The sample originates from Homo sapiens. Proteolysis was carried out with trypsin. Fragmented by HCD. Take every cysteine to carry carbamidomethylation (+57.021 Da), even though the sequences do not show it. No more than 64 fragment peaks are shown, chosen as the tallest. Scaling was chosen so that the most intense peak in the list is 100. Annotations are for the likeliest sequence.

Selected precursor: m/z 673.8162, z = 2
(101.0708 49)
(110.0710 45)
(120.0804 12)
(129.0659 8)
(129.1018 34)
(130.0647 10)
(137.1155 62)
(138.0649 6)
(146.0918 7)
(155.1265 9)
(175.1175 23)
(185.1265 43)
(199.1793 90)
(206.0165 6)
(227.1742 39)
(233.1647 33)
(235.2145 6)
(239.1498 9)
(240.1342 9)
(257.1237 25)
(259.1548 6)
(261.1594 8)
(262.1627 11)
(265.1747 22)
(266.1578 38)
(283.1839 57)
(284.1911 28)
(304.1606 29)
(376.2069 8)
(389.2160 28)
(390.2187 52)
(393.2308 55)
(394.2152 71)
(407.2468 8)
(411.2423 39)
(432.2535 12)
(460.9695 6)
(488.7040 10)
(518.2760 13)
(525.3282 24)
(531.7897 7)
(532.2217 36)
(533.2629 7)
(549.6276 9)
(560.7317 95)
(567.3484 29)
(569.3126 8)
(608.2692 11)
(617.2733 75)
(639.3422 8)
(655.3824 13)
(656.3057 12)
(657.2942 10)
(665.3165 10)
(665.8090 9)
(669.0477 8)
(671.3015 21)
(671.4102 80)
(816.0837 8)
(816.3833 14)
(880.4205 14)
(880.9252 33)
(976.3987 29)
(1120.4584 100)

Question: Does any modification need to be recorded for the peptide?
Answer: The answer is no.

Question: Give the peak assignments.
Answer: Imm-H 110.07, y1 175.12, a2 199.18, b2 227.17, b3 284.19, y2 304.16, y3 432.25, y7²⁺ 488.70, y8²⁺ 532.22, y9²⁺ 560.73, y4 569.31, y10-H2O²⁺ 608.27, y10²⁺ 617.27, y6 816.38, y7 976.40, y9 1120.46

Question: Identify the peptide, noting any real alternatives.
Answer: LLGSCCSHKER
Est. probability: 99%
Competing matches: none found

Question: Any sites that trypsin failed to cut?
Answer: The sequence shows 1: after K9.

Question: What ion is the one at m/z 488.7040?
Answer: The signal at m/z 488.7040 is annotated y7²⁺: the last 7 residues (CCSHKER), charge 2+.

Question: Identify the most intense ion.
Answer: m/z 1120.4584 is due to y9, that is, the last 9 residues (GSCCSHKER), charge 1+.